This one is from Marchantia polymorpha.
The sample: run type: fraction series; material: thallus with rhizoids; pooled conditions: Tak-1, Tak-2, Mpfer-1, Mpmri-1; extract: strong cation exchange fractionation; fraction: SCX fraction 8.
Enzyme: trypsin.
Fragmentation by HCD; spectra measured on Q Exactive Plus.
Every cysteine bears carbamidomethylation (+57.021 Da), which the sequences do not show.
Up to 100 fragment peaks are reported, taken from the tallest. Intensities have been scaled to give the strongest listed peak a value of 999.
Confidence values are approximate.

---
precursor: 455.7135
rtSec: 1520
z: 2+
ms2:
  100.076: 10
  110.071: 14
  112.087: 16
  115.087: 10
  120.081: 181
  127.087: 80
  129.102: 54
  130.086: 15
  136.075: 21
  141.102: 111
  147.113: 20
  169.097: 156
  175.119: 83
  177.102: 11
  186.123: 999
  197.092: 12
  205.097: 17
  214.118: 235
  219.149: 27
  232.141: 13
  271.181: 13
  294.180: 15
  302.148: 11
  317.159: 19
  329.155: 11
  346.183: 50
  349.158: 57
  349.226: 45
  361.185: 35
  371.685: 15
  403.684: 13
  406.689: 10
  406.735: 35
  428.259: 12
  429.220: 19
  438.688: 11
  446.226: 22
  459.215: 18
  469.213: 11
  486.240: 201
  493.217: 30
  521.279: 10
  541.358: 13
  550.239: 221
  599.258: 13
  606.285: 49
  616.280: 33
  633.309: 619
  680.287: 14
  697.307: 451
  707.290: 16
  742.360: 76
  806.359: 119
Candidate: NVFGM[+15.9949]GNR - 0.99
Modified residues: oxidation on M5; Molecular formula: C37H59N13O12S; Bond coverage: 5 of 7; Source protein: Uncharacterized protein (AXG93_1712s1150, A0A176VYW6); Protein positions: 461-468
Matched peaks:
imm. R-NH3	112.09
imm. F	120.08
y1	175.12
int. FG-CO	177.10
a2	186.12
b2-NH3	197.09
int. FG	205.10
b2	214.12
y6-CH4SO(2+)	317.16
y3-NH3	329.16
y3	346.18
y6(2+)	349.16
b3	361.19
y4-CH4SO	429.22
y5-CH4SO	486.24
y4	493.22
y5	550.24
y6-CH4SO	633.31
y6-NH3	680.29
y6	697.31